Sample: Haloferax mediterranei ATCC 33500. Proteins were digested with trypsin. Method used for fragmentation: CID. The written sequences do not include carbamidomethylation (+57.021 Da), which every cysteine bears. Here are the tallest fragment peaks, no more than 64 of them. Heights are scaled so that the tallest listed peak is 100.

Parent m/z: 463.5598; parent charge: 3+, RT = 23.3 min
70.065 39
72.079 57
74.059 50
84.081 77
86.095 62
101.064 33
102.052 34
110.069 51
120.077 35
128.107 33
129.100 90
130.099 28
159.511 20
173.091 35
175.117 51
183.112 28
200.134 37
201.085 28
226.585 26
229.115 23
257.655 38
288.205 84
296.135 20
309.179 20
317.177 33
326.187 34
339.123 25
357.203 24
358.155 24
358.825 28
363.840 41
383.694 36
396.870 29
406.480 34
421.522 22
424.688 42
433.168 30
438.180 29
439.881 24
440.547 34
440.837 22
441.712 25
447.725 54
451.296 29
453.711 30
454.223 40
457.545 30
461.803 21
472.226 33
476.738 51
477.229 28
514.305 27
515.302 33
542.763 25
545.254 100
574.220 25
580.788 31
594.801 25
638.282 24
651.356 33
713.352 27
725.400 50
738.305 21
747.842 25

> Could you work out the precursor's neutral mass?
1387.658 Da, where the mass equals 3 times (m/z − 1.00728).

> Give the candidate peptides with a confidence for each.
AEVHGEDHPELR - 0.98

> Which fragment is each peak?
[(175.12, "y1"), (288.21, "y2"), (514.31, "y4"), (257.66, "y4(2+)"), (651.36, "y5"), (326.19, "y5(2+)"), (383.69, "y6(2+)"), (545.25, "y9(2+)"), (363.84, "y9(3+)"), (594.80, "y10(2+)"), (201.09, "b2"), (738.31, "b7"), (438.18, "b8(2+)"), (317.18, "y5-H2O(2+)"), (173.09, "a2"), (457.55, "parent-H2O(3+)"), (70.07, "P immonium"), (72.08, "V immonium"), (86.10, "L/I immonium"), (110.07, "H immonium")]